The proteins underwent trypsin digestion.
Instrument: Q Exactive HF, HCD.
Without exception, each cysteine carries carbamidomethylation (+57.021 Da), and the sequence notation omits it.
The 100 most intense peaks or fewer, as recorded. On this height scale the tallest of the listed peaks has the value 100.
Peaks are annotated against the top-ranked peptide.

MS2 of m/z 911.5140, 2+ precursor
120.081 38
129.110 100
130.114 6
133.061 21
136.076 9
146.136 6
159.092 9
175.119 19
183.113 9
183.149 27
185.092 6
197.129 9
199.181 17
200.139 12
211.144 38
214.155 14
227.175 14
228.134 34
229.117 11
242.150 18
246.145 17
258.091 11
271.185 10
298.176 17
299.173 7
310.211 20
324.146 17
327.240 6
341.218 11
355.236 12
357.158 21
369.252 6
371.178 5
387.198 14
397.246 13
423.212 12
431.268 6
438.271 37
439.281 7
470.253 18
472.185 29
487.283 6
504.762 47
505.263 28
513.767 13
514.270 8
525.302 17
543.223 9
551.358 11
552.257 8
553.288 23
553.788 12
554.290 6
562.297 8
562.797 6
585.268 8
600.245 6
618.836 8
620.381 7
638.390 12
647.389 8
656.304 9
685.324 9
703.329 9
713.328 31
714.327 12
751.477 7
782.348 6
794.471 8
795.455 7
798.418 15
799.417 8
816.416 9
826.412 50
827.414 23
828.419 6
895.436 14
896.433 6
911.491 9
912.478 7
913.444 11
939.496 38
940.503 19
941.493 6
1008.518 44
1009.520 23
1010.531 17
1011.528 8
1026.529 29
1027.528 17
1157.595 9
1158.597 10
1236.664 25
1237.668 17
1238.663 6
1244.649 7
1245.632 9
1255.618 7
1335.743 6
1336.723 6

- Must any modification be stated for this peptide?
  No, none.

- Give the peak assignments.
  y1 +N: 133.061
y2 +L: 246.145
y4 +QL: 487.283
b2 +IP: 211.144
b3 +C: 371.178
b5 +VD: 585.268
b6 +A: 656.304
b7 +G: 713.328
b8 +L: 826.412
b9 +I: 939.496
b10 +S: 1026.529
b12 +PL: 1236.664
b13 +V: 1335.743
y2-H2O: 228.134
y2-NH3: 229.117
y3-H2O: 341.218
b10-H2O: 1008.518
a2: 183.149
a8: 798.418
internal AGL: 242.150
internal ISP: 298.176
internal PLV: 310.211
internal QLL: 355.236
internal PCV: 357.158
internal SPLV: 397.246
internal PLVQ: 438.271
internal PCVD: 472.185
internal PCVDA: 543.223
internal PLVQL: 551.358
internal PCVDAG: 600.245
b7 M+1: 714.327
a8 M+1: 799.417
b8 M+1: 827.414
b8 M+2: 828.419
b9 M+1: 940.503
b10-H2O M+1: 1009.520
b10-H2O M+2: 1010.531
b10-H2O M+3: 1011.528
b10 M+1: 1027.528
b12 M+1: 1237.668
b12 M+2: 1238.663

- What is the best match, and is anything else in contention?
  IPCVDAGLISPLVQLLN (prob. 98%)

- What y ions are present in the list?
  y1, y2 and y4.